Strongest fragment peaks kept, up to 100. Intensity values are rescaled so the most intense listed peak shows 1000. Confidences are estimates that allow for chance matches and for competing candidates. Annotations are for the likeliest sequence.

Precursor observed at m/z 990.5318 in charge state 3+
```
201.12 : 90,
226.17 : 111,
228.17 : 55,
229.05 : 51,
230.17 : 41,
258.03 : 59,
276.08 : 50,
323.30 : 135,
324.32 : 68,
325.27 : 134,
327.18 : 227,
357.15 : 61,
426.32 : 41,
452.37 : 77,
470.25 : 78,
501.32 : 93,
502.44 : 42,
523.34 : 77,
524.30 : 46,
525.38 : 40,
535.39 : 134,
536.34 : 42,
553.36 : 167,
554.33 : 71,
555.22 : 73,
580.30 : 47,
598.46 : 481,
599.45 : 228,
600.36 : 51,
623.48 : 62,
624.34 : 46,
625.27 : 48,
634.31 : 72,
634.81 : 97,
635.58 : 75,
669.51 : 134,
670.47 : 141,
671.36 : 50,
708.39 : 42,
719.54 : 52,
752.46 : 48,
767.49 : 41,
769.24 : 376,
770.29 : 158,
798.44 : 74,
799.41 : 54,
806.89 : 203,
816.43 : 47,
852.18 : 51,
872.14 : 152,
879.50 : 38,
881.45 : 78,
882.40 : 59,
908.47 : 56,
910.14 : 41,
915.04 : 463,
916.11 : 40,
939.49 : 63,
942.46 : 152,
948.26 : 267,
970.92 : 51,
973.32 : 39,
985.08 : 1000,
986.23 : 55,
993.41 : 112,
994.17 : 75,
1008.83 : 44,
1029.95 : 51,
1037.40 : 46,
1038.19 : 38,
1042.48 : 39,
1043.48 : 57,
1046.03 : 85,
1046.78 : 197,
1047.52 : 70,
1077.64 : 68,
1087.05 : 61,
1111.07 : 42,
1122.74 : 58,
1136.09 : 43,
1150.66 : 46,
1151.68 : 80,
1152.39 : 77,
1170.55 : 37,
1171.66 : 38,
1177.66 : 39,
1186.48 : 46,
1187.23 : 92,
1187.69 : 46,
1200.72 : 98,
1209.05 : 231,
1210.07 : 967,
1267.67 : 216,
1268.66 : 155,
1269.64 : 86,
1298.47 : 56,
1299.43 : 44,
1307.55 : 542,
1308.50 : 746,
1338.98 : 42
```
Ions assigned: y2 +EK at 276.08 | y4 +PK at 501.32 | y5 +P at 598.46 | y6 +A at 669.51 | y7 +E at 798.44 | y9 +ED at 1042.48 | y10 +K at 1170.55 | y11 +P at 1267.67 | y14 2+ +PTA at 769.24 | y17 2+ +TQE at 948.26 | y19 2+ +PV at 1046.03 | y22 2+ +PTK at 1209.05 | y24 2+ +PV at 1307.55 | y24 3+ at 872.14 | b3 +EVK at 357.15 | b5 +PV at 553.36 | b8 +PTK at 879.50 | b16 2+ at 852.18 | b5-H2O at 535.39 | a2 at 201.12 | y4 iso1 at 502.44 | b5 iso1 at 554.33 | y5 iso1 at 599.45 | y11 iso1 at 1268.66
Suggested sequence: EVKPVPTKPVTQEPTAPKEDEAPPKEK, probability 99%
Molecular formula: C132H217N33O44
Calculated monoisotopic mass: 2968.5757 Da
Mass error: -0.7 ppm
Matched intensity: 32%
Cleavages seen: 13 of 26
Precursor neutral mass: 2968.574 Da
Order taken from the database: E1-K3, P4-V5, P6-K8, P9-V10, T11-E13, P14-A16, E19-D20, P24-K25, E26-K27

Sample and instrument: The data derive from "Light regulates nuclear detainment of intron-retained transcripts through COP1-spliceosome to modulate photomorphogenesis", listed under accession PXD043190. In terms of species, the sample is from Arabidopsis thaliana. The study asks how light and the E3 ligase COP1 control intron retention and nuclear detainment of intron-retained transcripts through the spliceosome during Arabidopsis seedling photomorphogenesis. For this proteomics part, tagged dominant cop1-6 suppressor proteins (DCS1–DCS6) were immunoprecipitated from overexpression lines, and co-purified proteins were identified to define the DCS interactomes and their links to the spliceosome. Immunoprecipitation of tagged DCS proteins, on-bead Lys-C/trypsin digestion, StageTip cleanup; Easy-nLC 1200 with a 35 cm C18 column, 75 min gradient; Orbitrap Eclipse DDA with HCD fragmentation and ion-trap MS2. Experimental condition: genotype: DCS6 overexpression (YFP tag); treatment: immunoprecipitation bait DCS6 (YFP tag). The enzyme used for digestion was trypsin. Acquired with HCD fragmentation. Low-resolution MS/MS; allow 0.5 m/z on fragment masses.